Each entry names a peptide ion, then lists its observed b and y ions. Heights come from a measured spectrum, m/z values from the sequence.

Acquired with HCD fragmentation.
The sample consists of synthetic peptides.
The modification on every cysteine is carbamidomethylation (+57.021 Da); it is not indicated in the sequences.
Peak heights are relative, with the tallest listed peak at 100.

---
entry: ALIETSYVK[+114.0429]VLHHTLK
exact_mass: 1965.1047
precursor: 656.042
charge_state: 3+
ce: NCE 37
productMz: [147.113, 185.128, 260.197, 298.213, 318.185, 361.245, 498.303, 545.330, 594.864, 635.362, 676.396, 719.912, 748.446, 770.436, 834.957, 847.515, 891.499, 1089.653, 1188.721, 1351.784]
ab: [52, 100, 21, 7, 7, 28, 61, 21, 26, 59, 14, 13, 45, 26, 21, 47, 9, 70, 32, 11]
assignment: ["y1", "b2", "y2", "b3", "y5²⁺", "y3", "y4", "y8²⁺", "y9²⁺", "y5", "y10²⁺", "y11²⁺", "y6", "y12²⁺", "y13²⁺", "y7", "y14²⁺", "y8", "y9", "y10"]

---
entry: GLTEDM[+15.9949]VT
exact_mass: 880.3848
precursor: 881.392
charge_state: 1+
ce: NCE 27
productMz: [171.113, 219.134, 272.160, 366.169, 401.203, 481.196, 516.230, 610.239, 663.265, 711.287, 762.334]
ab: [7, 2, 22, 46, 8, 33, 40, 12, 81, 33, 100]
assignment: ["b2", "y2", "b3", "y3", "b4", "y4", "b5", "y5", "b6", "y6", "b7"]

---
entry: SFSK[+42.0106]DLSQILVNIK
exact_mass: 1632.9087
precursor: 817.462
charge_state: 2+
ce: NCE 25
productMz: [147.113, 235.108, 260.197, 322.140, 374.240, 473.308, 492.245, 586.392, 607.272, 656.895, 699.476, 700.411, 720.356, 744.409, 773.946, 807.388, 827.535, 914.567, 935.447, 1027.651, 1048.531, 1142.678, 1161.615, 1260.683, 1312.783, 1374.726, 1399.816, 1487.810]
ab: [18, 19, 23, 7, 100, 59, 7, 55, 24, 23, 30, 56, 15, 1, 4, 7, 35, 93, 11, 42, 26, 92, 18, 23, 16, 6, 24, 8]
assignment: ["y1", "b2", "y2", "b3", "y3", "y4", "b4", "y5", "b5", "y11²⁺", "y6", "y12²⁺", "b6", "b13²⁺", "y13²⁺", "b7", "y7", "y8", "b8", "y9", "b9", "y10", "b10", "b11", "y11", "b12", "y12", "b13"]

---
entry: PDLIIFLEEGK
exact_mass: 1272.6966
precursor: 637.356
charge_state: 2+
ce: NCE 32
productMz: [147.113, 204.134, 213.087, 326.171, 333.177, 439.255, 462.219, 552.339, 575.304, 699.408, 722.372, 835.456, 948.540, 1061.624, 1176.651]
ab: [2, 14, 86, 100, 15, 29, 19, 7, 21, 5, 56, 87, 37, 25, 24]
assignment: ["y1", "y2", "b2", "b3", "y3", "b4", "y4", "b5", "y5", "b6", "y6", "y7", "y8", "y9", "y10"]

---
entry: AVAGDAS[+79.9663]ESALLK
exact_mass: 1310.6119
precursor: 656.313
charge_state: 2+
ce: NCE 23
productMz: [147.113, 171.113, 242.150, 260.197, 299.171, 373.281, 414.198, 444.318, 485.235, 507.231, 531.350, 535.742, 571.260, 620.795, 660.393, 827.391, 898.428, 1013.455, 1052.430, 1070.477, 1141.514, 1165.514]
ab: [11, 34, 18, 10, 4, 4, 7, 2, 3, 3, 5, 6, 100, 9, 4, 11, 11, 9, 4, 43, 50, 5]
assignment: ["y1", "b2", "b3", "y2", "b4", "y3", "b5", "y4", "b6", "y9²⁺", "y5", "y10²⁺", "y11²⁺", "y12²⁺", "y6", "y7", "y8", "y9", "b11", "y10", "y11", "b12"]

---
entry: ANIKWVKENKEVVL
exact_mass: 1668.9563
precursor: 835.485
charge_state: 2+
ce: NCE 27
productMz: [186.087, 231.170, 299.171, 427.266, 606.348, 613.346, 670.870, 686.403, 701.419, 712.414, 720.404, 769.938, 830.462, 840.509, 958.557, 969.552, 1057.625, 1211.690, 1243.704, 1371.799, 1439.801]
ab: [16, 3, 9, 4, 6, 9, 16, 4, 3, 12, 64, 100, 2, 2, 7, 3, 6, 4, 13, 2, 4]
assignment: ["b2", "y2", "b3", "b4", "b10²⁺", "b5", "b11²⁺", "y11²⁺", "y6", "b6", "b12²⁺", "b13²⁺", "y7", "b7", "y8", "b8", "y9", "b10", "y10", "y11", "b12"]

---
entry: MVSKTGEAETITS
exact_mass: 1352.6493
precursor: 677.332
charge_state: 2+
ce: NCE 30
productMz: [104.052, 207.098, 231.116, 320.182, 467.221, 517.745, 547.291, 574.287, 624.811, 733.355, 804.392, 933.435, 1034.482, 1123.548, 1147.566]
ab: [8, 100, 37, 5, 12, 39, 6, 9, 35, 11, 38, 31, 54, 17, 28]
assignment: ["imm(M)", "y2", "b2", "y3", "b9²⁺", "b10²⁺", "b5", "b11²⁺", "b12²⁺", "b7", "b8", "b9", "b10", "y11", "b11"]

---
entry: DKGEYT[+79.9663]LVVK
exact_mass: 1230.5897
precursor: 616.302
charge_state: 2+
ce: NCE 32
productMz: [147.113, 244.129, 246.181, 301.151, 345.250, 430.193, 458.334, 558.789, 593.257, 639.348, 802.411, 887.355, 931.454, 986.423, 988.475, 1085.491]
ab: [95, 59, 94, 12, 30, 20, 27, 64, 12, 3, 11, 9, 4, 9, 100, 4]
assignment: ["y1", "b2", "y2", "b3", "y3", "b4", "y4", "y9²⁺", "b5", "y5", "y6", "b7", "y7", "b8", "y8", "b9"]

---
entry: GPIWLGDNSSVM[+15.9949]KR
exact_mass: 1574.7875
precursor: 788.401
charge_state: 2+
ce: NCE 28
productMz: [155.081, 175.119, 268.166, 303.214, 419.216, 450.249, 454.245, 476.729, 505.240, 549.318, 561.782, 567.329, 624.350, 636.350, 654.822, 711.364, 723.382, 739.377, 759.890, 837.425, 853.420, 952.452, 1009.473, 1122.557, 1308.636, 1401.683, 1421.721]
ab: [28, 10, 27, 3, 1, 5, 36, 1, 7, 5, 13, 32, 4, 5, 61, 5, 8, 5, 4, 19, 2, 13, 100, 53, 21, 1, 4]
assignment: ["b2", "y1", "b3", "y2", "y7²⁺", "y3", "b4", "y8²⁺", "y9²⁺", "y4", "y10²⁺", "b5", "b6", "y5", "y11²⁺", "y12²⁺", "y6", "b7", "y13²⁺", "y7", "b8", "y8", "y9", "y10", "y11", "b13", "y12"]

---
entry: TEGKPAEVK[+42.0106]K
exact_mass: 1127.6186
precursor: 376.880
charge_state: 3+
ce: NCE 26
productMz: [147.113, 231.098, 317.218, 357.213, 416.287, 421.261, 449.771, 514.293, 545.329, 616.366, 713.419]
ab: [18, 14, 26, 49, 16, 4, 25, 24, 10, 12, 100]
assignment: ["y1", "b2", "y2", "y6²⁺", "y3", "y7²⁺", "y8²⁺", "y9²⁺", "y4", "y5", "y6"]

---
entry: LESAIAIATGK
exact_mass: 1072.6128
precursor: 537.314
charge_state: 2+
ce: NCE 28
productMz: [147.113, 204.134, 243.134, 305.182, 330.166, 337.216, 376.219, 401.203, 489.303, 514.287, 560.340, 585.324, 673.424, 744.461, 831.493, 960.536]
ab: [4, 4, 49, 9, 9, 1, 15, 7, 12, 3, 37, 2, 24, 14, 100, 15]
assignment: ["y1", "y2", "b2", "y3", "b3", "y7²⁺", "y4", "b4", "y5", "b5", "y6", "b6", "y7", "y8", "y9", "y10"]

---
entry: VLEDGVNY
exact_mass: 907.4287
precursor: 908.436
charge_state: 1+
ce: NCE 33
productMz: [182.081, 213.160, 296.124, 342.202, 395.193, 457.229, 514.251, 567.241, 613.319, 696.284, 727.362]
ab: [11, 100, 78, 29, 7, 33, 84, 2, 22, 5, 7]
assignment: ["y1", "b2", "y2", "b3", "y3", "b4", "b5", "y5", "b6", "y6", "b7"]

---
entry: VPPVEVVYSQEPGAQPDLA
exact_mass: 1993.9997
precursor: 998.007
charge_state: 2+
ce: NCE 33
productMz: [197.128, 203.139, 294.181, 318.166, 393.250, 415.219, 522.292, 543.277, 621.361, 720.429, 768.389, 883.492, 970.524, 1098.583, 1227.626, 1452.737, 1580.796]
ab: [12, 15, 23, 5, 5, 100, 66, 5, 91, 46, 37, 28, 5, 10, 36, 5, 3]
assignment: ["b2", "y2", "b3", "y3", "b4", "y4", "b5", "y5", "b6", "b7", "y8", "b8", "b9", "b10", "b11", "b14", "b15"]

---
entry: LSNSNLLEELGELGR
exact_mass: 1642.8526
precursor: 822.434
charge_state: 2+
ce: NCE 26
productMz: [175.119, 201.123, 232.140, 315.166, 345.224, 402.198, 474.267, 516.241, 531.289, 629.325, 644.373, 665.354, 722.376, 742.409, 765.892, 773.415, 871.452, 902.458, 1000.495, 1015.542, 1113.579, 1128.626, 1170.600, 1242.669, 1299.643, 1329.701, 1412.727, 1443.744, 1530.776]
ab: [6, 7, 35, 10, 31, 12, 14, 21, 77, 34, 38, 1, 14, 13, 8, 54, 7, 95, 8, 100, 7, 29, 2, 19, 4, 14, 3, 5, 1]
assignment: ["y1", "b2", "y2", "b3", "y3", "b4", "y4", "b5", "y5", "b6", "y6", "y12²⁺", "y13²⁺", "b7", "y14²⁺", "y7", "b8", "y8", "b9", "y9", "b10", "y10", "b11", "y11", "b12", "y12", "b13", "y13", "y14"]